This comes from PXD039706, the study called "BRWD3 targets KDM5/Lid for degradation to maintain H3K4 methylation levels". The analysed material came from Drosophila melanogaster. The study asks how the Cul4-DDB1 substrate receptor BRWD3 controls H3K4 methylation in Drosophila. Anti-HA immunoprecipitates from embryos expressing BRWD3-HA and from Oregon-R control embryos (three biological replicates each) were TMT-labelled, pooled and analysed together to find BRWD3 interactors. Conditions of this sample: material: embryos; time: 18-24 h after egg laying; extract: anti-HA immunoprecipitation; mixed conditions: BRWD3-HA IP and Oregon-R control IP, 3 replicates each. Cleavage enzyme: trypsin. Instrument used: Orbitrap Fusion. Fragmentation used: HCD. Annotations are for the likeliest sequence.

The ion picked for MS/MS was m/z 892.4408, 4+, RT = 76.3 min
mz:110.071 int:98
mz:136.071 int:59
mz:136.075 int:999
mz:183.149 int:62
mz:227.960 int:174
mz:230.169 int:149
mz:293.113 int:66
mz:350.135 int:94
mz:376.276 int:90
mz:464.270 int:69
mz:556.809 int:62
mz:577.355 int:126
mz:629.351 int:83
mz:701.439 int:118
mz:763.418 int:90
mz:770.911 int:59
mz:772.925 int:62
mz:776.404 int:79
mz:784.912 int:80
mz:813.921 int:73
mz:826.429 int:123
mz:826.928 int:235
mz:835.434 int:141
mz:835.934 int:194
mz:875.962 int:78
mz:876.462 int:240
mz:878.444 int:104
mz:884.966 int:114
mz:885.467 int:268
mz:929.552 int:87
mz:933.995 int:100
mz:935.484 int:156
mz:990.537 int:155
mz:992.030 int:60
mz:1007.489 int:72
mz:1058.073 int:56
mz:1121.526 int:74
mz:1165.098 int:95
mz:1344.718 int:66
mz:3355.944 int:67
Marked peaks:
m/z 629.351: y5
m/z 935.484: y14++
m/z 992.030: y15++
m/z 464.270: b2
m/z 577.355: b3
m/z 763.418: b5
m/z 878.444: b6
m/z 1007.489: b7
m/z 1121.526: b8
m/z 110.071: Imm-H
m/z 136.075: Imm-Y
m/z 230.169: tag ion
Best match: (+229.16)-SFIADDENYGNELPNDDIDK(+229.16)VDFHGLR (confidence 0.90)
PTMs: a TMT 6/10/11-plex tag on the N-terminus and a TMT 6/10/11-plex tag on K20
Monoisotopic mass: 3565.7367 Da
Error: -0.7 ppm
Explained intensity: 40%
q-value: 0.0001
Protein: Titin (clone 1.14, B7Z0I8)
Organism: Drosophila melanogaster
Neutral mass: 3565.734 Da
Order taken from the database: S1-F2, A4-D5, Y9-E12, P14-D22, F23-R27